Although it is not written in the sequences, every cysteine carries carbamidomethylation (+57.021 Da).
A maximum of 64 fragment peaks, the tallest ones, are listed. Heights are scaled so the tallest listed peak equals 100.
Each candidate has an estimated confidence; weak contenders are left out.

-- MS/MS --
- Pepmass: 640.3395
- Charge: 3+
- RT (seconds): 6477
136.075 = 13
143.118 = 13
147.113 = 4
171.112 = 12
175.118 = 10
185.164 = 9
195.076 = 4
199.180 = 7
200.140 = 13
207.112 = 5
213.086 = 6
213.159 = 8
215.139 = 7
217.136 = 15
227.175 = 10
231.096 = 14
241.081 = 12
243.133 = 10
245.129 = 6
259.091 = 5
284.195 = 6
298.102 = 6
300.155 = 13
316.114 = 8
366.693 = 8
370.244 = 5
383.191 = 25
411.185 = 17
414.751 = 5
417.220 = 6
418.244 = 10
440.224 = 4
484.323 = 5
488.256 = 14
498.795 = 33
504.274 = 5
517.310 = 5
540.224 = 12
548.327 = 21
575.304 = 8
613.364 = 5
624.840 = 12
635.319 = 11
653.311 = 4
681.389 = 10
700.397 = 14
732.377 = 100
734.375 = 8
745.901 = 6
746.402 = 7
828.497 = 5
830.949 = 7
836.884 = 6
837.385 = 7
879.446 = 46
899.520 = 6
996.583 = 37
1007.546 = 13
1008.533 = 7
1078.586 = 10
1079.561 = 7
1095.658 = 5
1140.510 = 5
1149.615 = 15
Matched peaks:
- 175.118: y1 +R
- 417.220: y4 +ANG
- 488.256: y5 +A
- 635.319: y6 +F
- 732.377: y7 +P
- 366.693: y7++
- 879.446: y8 +F
- 440.224: y8++
- 1007.546: y9 +K
- 504.274: y9++
- 1078.586: y10 +A
- 1149.615: y11 +A
- 575.304: y11++
- 624.840: y12++ +V
- 681.389: y13++ +I
- 745.901: y14++ +E
- 830.949: y16++ +GL
- 259.091: b2 +EE
- 316.114: b3 +G
- 241.081: b2-H2O
- 298.102: b3-H2O
- 411.185: b4-H2O
- 540.224: b5-H2O
- 653.311: b6-H2O
- 231.096: a2
- 143.118: internal-GL-CO
- 171.112: internal-GL
- 185.164: internal-IV-CO
- 200.140: internal-AK
- 213.159: internal-IV
- 215.139: internal-LE-CO
- 243.133: internal-LE
- 245.129: internal-FP
- 284.195: internal-IVA
- 300.155: internal-EGL
- 370.244: internal-VAAK
- 418.244: internal-AAKF
- 746.402: y14++ 13C
Candidates, best first:
1. EEGLEIVAAKFPFAANGR (confidence 0.99)
PTMs: none; Error: +0.9 ppm; Matched intensity: 64%; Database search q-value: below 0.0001; Taxon: Bacillus atrophaeus

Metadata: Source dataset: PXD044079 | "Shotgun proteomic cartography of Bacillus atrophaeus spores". Sample source (organism): Bacillus atrophaeus ATCC 9372. Sample conditions: strain: ATCC 9372; material: spores; extract: SDS-PAGE single band, trypsin digest. Enzyme: trypsin. Measurements were performed with Q Exactive HF as the instrument.